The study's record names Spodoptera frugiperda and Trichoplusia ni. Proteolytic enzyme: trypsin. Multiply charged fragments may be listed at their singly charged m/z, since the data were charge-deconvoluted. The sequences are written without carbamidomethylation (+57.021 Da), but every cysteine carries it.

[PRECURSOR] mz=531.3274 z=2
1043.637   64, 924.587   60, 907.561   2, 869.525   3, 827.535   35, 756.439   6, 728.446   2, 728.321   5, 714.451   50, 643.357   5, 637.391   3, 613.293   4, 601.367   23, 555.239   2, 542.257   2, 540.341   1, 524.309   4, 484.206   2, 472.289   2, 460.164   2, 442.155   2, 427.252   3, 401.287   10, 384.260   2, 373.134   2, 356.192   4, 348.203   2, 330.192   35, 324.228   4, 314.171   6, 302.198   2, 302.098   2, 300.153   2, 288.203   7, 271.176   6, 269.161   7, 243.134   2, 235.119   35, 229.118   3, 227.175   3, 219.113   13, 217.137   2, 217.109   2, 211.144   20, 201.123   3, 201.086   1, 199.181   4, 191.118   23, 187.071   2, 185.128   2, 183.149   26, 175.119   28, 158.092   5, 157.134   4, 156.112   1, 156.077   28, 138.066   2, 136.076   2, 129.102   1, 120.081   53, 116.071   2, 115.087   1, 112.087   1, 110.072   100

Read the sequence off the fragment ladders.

The 2+ precursor at m/z 531.3274 corresponds to a neutral mass of 1060.640 Da.

For the y series, read from the C-terminus and start from water plus a proton (19.018):
y1 175.119: +156.101 = R
y2 288.203: +113.084 = L/I
y3 401.287: +113.084 = L/I
y5 601.367: +200.080 = possibly A + E (order not shown)
y6 714.451: +113.084 = L/I
y7 827.535: +113.084 = L/I
y8 924.587: +97.052 = P
MH+ - last y ion: 137.06 = H

b ladder from the N-terminus, baseline proton = 1.007:
b2 235.119: +234.112 = possibly A + Y, or F + S, or H + P (order not shown)
b3 348.203: +113.084 = L/I

Sequence with mass gaps: HPLL(200.080 Da)LLR. L = Leu or Ile.

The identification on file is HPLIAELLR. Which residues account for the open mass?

AE accounts for the 200.080 gap (calc. 200.080).
Calculated mass 1060.639 Da; observed 1060.640 Da.

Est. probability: 0.99
Annotation: 110.07 is immonium H, 112.09 is immonium R-NH3, 157.13 is int IA-CO, 158.09 is y1-NH3+, 175.12 is y1+, 183.15 is int PL-CO, 185.13 is int IA, 199.18 is int LI-CO, 201.09 is int AE, 211.14 is int PL, 217.11 is b2-H2O+, 227.18 is int LI, 235.12 is b2+, 243.13 is int EL, 271.18 is y2-NH3+, 288.20 is y2+, 314.17 is int IAE, 324.23 is int PLI, 330.19 is b3-H2O+, 348.20 is b3+, 384.26 is y3-NH3+, 401.29 is y3+, 427.25 is int LIAE, 524.31 is int PLIAE, 601.37 is y5+, 637.39 is int PLIAEL, 643.36 is b6-H2O+, 714.45 is y6+, 756.44 is b7-H2O+, 827.54 is y7+, 869.53 is b8-H2O+, 907.56 is y8-NH3+, 924.59 is y8+